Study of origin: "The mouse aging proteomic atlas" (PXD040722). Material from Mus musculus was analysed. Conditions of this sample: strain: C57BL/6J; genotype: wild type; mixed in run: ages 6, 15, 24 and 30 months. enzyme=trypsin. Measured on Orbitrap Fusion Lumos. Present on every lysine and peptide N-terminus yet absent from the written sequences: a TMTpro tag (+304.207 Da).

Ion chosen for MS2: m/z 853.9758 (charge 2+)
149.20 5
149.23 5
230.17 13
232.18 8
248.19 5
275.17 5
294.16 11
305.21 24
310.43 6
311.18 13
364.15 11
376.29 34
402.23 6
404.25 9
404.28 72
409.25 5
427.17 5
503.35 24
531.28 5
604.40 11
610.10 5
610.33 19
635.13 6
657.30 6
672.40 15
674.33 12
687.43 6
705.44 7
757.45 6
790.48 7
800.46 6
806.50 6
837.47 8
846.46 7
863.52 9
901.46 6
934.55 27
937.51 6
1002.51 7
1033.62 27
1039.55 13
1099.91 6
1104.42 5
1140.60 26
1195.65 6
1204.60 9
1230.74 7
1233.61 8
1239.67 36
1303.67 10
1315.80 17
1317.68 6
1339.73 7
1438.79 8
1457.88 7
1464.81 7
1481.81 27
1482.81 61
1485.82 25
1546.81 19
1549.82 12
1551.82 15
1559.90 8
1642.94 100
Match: VVTTTGAVPGRP(+15.99)TM
Chance of being right: 0.65
Alternatives: VVTTTGAVPGRPTM(+15.99) (confidence 0.25); VVTTTGAVP(+15.99)GRPTM (confidence 0.05)
The peaks do not settle the modification site.
Neutral mass: 1705.937 Da
Assignments under the best match: [(305.21, "whole tag"), (311.18, "internal PGR"), (364.15, "y3"), (376.29, "a1"), (404.28, "b1"), (503.35, "b2"), (604.40, "b3"), (657.30, "y6-NH3"), (672.40, "b11++"), (674.33, "y6"), (687.43, "b4-H2O"), (705.44, "b4"), (806.50, "b5"), (863.52, "b6"), (901.46, "y9"), (934.55, "b7"), (1002.51, "y10"), (1033.62, "b8"), (1204.60, "y12"), (1303.67, "y13")]